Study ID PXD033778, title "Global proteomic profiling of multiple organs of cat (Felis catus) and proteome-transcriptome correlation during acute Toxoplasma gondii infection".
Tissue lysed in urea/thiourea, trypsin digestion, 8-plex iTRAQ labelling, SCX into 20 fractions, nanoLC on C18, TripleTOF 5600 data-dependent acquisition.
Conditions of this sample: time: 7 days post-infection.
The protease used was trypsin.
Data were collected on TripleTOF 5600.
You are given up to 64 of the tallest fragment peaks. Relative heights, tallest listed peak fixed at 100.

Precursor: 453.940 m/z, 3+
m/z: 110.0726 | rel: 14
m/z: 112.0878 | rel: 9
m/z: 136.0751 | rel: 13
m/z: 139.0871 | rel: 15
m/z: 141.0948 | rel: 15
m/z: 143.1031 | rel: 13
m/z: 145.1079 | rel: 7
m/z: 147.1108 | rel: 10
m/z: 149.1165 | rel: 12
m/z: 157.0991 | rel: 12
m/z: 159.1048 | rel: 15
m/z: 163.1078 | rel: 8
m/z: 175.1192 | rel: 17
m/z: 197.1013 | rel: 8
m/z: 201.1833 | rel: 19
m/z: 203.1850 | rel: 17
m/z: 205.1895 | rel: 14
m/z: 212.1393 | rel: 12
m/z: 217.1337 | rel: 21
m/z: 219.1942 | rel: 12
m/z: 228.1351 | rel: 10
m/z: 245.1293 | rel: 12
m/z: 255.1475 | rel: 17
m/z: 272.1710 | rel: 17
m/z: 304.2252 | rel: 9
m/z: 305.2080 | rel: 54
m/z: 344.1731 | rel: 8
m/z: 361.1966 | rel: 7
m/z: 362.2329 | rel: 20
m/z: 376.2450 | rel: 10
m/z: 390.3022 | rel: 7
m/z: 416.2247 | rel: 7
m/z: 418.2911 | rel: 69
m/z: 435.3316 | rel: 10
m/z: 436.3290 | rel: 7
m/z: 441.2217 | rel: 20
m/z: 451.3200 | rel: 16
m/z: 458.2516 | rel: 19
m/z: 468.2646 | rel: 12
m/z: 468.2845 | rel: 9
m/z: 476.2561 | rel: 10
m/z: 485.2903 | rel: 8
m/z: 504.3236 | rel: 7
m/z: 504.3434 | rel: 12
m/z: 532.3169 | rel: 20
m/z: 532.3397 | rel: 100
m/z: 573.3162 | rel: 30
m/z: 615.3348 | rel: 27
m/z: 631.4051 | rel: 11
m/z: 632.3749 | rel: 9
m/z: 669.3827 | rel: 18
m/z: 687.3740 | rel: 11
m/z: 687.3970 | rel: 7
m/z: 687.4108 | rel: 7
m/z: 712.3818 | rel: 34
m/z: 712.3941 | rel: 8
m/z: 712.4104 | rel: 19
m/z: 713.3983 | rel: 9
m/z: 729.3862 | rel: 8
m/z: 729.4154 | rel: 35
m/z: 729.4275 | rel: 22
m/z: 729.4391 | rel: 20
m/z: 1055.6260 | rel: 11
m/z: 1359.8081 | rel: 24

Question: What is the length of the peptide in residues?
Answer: The peptide is 9 residues long.

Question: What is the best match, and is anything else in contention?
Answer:
- (itraq8)-LNVPFGRPR: 0.99

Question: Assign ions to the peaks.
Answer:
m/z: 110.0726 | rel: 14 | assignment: unknown
m/z: 112.0878 | rel: 9 | assignment: immonium R-NH3
m/z: 136.0751 | rel: 13 | assignment: unknown
m/z: 139.0871 | rel: 15 | assignment: unknown
m/z: 141.0948 | rel: 15 | assignment: unknown
m/z: 143.1031 | rel: 13 | assignment: unknown
m/z: 145.1079 | rel: 7 | assignment: unknown
m/z: 147.1108 | rel: 10 | assignment: unknown
m/z: 149.1165 | rel: 12 | assignment: unknown
m/z: 157.0991 | rel: 12 | assignment: unknown
m/z: 159.1048 | rel: 15 | assignment: unknown
m/z: 163.1078 | rel: 8 | assignment: unknown
m/z: 175.1192 | rel: 17 | assignment: y(1)
m/z: 197.1013 | rel: 8 | assignment: unknown
m/z: 201.1833 | rel: 19 | assignment: unknown
m/z: 203.1850 | rel: 17 | assignment: unknown
m/z: 205.1895 | rel: 14 | assignment: unknown
m/z: 212.1393 | rel: 12 | assignment: unknown
m/z: 217.1337 | rel: 21 | assignment: unknown
m/z: 219.1942 | rel: 12 | assignment: unknown
m/z: 228.1351 | rel: 10 | assignment: unknown
m/z: 245.1293 | rel: 12 | assignment: unknown
m/z: 255.1475 | rel: 17 | assignment: y(2)-NH3
m/z: 272.1710 | rel: 17 | assignment: y(2)
m/z: 304.2252 | rel: 9 | assignment: unknown
m/z: 305.2080 | rel: 54 | assignment: unknown
m/z: 344.1731 | rel: 8 | assignment: unknown
m/z: 361.1966 | rel: 7 | assignment: internal FGR
m/z: 362.2329 | rel: 20 | assignment: unknown
m/z: 376.2450 | rel: 10 | assignment: unknown
m/z: 390.3022 | rel: 7 | assignment: a(1)
m/z: 416.2247 | rel: 7 | assignment: unknown
m/z: 418.2911 | rel: 69 | assignment: b(1)
m/z: 435.3316 | rel: 10 | assignment: unknown
m/z: 436.3290 | rel: 7 | assignment: unknown
m/z: 441.2217 | rel: 20 | assignment: unknown
m/z: 451.3200 | rel: 16 | assignment: unknown
m/z: 458.2516 | rel: 19 | assignment: internal PFGR
m/z: 468.2646 | rel: 12 | assignment: y(4)-NH3
m/z: 468.2845 | rel: 9 | assignment: unknown
m/z: 476.2561 | rel: 10 | assignment: unknown
m/z: 485.2903 | rel: 8 | assignment: y(4)
m/z: 504.3236 | rel: 7 | assignment: unknown
m/z: 504.3434 | rel: 12 | assignment: a(2)
m/z: 532.3169 | rel: 20 | assignment: unknown
m/z: 532.3397 | rel: 100 | assignment: b(2)
m/z: 573.3162 | rel: 30 | assignment: unknown
m/z: 615.3348 | rel: 27 | assignment: y(5)-NH3
m/z: 631.4051 | rel: 11 | assignment: b(3)
m/z: 632.3749 | rel: 9 | assignment: y(5)
m/z: 669.3827 | rel: 18 | assignment: unknown
m/z: 687.3740 | rel: 11 | assignment: unknown
m/z: 687.3970 | rel: 7 | assignment: unknown
m/z: 687.4108 | rel: 7 | assignment: unknown
m/z: 712.3818 | rel: 34 | assignment: unknown
m/z: 712.3941 | rel: 8 | assignment: y(6)-NH3
m/z: 712.4104 | rel: 19 | assignment: unknown
m/z: 713.3983 | rel: 9 | assignment: unknown
m/z: 729.3862 | rel: 8 | assignment: unknown
m/z: 729.4154 | rel: 35 | assignment: y(6)
m/z: 729.4275 | rel: 22 | assignment: unknown
m/z: 729.4391 | rel: 20 | assignment: unknown
m/z: 1055.6260 | rel: 11 | assignment: unknown
m/z: 1359.8081 | rel: 24 | assignment: precursor

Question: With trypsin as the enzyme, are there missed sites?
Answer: None were missed.